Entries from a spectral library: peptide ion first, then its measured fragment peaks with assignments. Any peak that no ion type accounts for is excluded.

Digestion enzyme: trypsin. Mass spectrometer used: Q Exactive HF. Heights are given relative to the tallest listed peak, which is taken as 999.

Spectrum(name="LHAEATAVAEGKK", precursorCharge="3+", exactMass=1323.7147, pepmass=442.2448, mass=[129.102,130.086,147.113,223.155,251.150,322.188,332.229,461.271,522.266,532.309,605.304,623.310,631.380,676.341,694.354], relInt=[999,120,145,115,279,107,133,97,86,319,128,80,82,77,80], ion=["y1-H2O","y1-NH3","y1","a2","b2","b3","y3","y4","b5","y5","b6-H2O","b6","y6","b7-H2O","b7"])
Conf.: firm